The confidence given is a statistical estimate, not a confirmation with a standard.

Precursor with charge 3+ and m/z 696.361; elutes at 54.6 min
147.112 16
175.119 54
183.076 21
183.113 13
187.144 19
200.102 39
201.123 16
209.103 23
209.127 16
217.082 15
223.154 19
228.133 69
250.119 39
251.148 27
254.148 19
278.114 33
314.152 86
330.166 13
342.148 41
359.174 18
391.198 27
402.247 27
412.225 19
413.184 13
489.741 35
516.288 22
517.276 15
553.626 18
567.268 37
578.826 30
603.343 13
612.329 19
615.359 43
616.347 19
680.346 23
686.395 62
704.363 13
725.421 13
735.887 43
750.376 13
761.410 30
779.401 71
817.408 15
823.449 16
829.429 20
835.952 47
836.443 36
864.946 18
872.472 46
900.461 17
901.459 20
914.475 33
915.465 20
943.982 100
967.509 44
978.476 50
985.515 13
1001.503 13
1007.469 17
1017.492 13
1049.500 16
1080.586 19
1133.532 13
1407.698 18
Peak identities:
mz,ion
175.119,y1
402.247,y4
516.288,y5
615.359,y6
686.395,y7
823.449,y8
412.225,y8++
967.509,y10
1080.586,y11
1407.698,y13
704.363,y13++
829.429,y15++
864.946,y16++
228.133,b2
359.174,b3
567.268,b5
680.346,b6
1007.469,b8
978.476,y18-H2O++
342.148,b3-NH3
413.184,b4-NH3
Shortlist:
  INMAHLC[Nethylmaleimide]VIGSHAVNGVAR: 0.99
Modified residues: N-ethylmaleimide on C7 | Molecular formula: C89H147N29O25S2 | Calculated monoisotopic mass: 2086.0564 Da | Bond coverage: 13 of 18 | From protein: Glycogen phosphorylase, brain form (Pygb, P53534) | Location: 440-458

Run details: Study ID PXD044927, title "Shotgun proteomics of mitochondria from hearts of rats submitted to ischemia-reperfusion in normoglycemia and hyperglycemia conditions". Organism: Rattus norvegicus. Cleaved with trypsin. Spectra from Q Exactive HF.